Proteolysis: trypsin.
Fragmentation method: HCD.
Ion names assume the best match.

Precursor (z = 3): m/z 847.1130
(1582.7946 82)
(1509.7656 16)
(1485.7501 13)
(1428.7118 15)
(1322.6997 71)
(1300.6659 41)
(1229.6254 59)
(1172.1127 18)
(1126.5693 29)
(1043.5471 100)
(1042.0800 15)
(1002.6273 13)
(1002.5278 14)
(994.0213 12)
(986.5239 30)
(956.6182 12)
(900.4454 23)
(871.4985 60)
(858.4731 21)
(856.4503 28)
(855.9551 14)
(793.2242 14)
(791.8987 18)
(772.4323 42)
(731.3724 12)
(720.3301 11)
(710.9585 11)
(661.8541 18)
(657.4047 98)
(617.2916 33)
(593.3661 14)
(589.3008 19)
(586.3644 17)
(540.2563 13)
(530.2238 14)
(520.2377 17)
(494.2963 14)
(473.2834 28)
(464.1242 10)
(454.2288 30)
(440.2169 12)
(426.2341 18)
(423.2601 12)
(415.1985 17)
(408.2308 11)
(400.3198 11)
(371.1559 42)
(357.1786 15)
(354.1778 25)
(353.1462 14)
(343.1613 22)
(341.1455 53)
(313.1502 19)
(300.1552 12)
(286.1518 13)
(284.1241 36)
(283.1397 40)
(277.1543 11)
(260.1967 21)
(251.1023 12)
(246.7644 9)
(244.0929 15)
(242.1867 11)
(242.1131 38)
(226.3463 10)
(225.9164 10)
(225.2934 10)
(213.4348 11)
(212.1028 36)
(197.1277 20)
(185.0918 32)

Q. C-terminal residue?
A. R (arginine).

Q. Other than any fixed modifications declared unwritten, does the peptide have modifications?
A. No, nothing to report.

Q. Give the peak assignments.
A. 473.2834 (y4); 586.3644 (y5); 657.4047 (y6); 772.4323 (y7); 871.4985 (y8); 986.5239 (y9); 1043.5471 (y10); 1229.6254 (y11); 1300.6659 (y12); 1428.7118 (y13); 1485.7501 (y14); 1582.7946 (y15); 791.8987 (y15^2); 855.9551 (y16^2); 994.0213 (y18^2); 1172.1127 (y22^2); 197.1277 (b2); 440.2169 (b5); 286.1518 (y2-NH3); 212.1028 (internal PGG); 244.0929 (internal GGE); 283.1397 (internal PGQ); 300.1552 (internal GEL); 341.1455 (internal PGGE); 354.1778 (internal PGQA); 357.1786 (internal GGEL); 454.2288 (internal PGGEL); 540.2563 (internal PGQAW); 617.2916 (internal PGGELY)

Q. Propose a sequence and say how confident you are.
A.
#1 VPGGELYLKPGQAWGDVDALAVQR (prob. 99%)

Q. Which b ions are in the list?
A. b2 and b5.

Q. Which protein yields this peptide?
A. Type III restriction system endonuclease (res, Q8KDY3), residues 361 to 384.

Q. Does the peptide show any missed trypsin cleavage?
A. Missed cleavages: none.